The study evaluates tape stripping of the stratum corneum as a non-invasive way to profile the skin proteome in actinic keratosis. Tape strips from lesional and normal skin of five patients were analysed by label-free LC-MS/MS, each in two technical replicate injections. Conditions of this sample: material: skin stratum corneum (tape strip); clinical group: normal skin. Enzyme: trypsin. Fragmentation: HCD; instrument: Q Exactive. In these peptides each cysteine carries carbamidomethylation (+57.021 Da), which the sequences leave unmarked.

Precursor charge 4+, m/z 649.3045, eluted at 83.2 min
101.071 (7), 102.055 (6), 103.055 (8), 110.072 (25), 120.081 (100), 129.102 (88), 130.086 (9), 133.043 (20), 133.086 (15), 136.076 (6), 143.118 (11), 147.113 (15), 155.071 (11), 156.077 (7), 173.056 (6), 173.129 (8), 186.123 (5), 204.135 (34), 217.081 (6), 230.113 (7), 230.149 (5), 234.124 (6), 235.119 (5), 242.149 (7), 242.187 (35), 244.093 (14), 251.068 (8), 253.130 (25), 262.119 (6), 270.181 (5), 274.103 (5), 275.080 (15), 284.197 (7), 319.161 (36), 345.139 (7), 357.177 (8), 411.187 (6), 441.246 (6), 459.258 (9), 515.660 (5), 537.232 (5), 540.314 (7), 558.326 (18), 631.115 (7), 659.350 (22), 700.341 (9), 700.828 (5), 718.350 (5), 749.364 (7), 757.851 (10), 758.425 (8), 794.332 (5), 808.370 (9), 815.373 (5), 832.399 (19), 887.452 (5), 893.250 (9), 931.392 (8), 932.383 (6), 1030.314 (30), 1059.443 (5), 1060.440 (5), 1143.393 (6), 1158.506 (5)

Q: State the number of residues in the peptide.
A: Its length is 22 residues.

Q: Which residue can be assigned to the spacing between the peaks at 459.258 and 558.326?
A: A residue mass of 99.068, that of valine (V), matches the observed gap of 99.068.

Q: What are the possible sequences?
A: KTQTVCNFTDGALVQHQEW[Dioxidation]DGK - 0.90

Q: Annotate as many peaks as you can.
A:
101.071 immonium Q
102.055 immonium E
110.072 immonium H
120.081 immonium F
129.102 y1-H2O
130.086 y1-NH3
133.043 immonium C(cam)
147.113 y1
173.056 int(DG)
186.123 y2-H2O
204.135 y2
217.081 int(TD)
230.113 int(TQ)
230.149 b2
234.124 int(NF-CO)
242.149 int(GAL)
244.093 int(DGA)
262.119 int(NF)
274.103 int(TDG)
275.080 int(CN)
284.197 int(ALV)
319.161 y3
345.139 int(TDGA)
357.177 int(DGAL)
441.246 b4-H2O
459.258 b4
537.232 y4
540.314 b5-H2O
558.326 b5
700.341 y12++
718.350 b6
757.851 y13++
794.332 y6
808.370 y14++
815.373 b7-NH3
832.399 b7
931.392 y7
1059.443 y8
1060.440 y8 13C
1158.506 y9

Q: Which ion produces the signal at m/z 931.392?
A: The ion y7 accounts for m/z 931.392: the last 7 residues (HQEWDGK), charge 1+.